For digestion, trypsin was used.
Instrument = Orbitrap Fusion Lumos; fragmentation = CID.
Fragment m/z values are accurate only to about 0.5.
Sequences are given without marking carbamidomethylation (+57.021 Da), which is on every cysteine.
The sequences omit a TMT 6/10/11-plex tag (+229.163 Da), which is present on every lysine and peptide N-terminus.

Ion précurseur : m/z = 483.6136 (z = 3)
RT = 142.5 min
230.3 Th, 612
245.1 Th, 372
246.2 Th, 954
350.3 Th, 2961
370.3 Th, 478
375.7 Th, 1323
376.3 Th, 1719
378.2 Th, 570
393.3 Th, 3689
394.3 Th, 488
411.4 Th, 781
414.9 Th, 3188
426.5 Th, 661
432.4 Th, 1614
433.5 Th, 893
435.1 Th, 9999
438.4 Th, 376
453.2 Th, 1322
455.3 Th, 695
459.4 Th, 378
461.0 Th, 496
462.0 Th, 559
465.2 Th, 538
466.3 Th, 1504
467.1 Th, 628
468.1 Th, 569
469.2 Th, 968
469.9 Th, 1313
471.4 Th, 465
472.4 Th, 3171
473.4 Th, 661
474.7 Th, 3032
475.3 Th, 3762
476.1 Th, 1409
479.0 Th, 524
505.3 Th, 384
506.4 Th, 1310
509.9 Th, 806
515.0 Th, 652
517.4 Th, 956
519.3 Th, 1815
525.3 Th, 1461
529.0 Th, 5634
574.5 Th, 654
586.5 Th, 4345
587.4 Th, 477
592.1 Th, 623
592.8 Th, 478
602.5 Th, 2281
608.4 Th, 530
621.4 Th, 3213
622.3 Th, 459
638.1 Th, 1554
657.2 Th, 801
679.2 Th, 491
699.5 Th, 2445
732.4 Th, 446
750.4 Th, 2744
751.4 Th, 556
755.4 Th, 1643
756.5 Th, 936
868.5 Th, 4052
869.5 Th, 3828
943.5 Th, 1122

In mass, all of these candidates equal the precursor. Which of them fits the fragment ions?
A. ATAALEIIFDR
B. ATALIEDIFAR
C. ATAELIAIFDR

Which one? B, ATALIEDIFAR. Matches (b and y ions) = 4 for A, 12 for B and 4 for C.

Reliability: confident
Annotated peaks: 246.2 (y_2), 393.3 (y_3), 506.4 (y_4), 621.4 (y_5), 750.4 (y_6), 375.7 (y_6++), 432.4 (y_7++), 586.5 (b_4), 699.5 (b_5), 350.3 (b_5++), 414.9 (b_6++), 943.5 (b_7), 472.4 (b_7++), 529.0 (b_8++), 602.5 (b_9++), 638.1 (b_10++), 732.4 (y_6-H2O), 455.3 (b_3-H2O), 394.3 (y_3 M+1), 587.4 (b_4 M+1), 622.3 (y_5 M+1), 751.4 (y_6 M+1)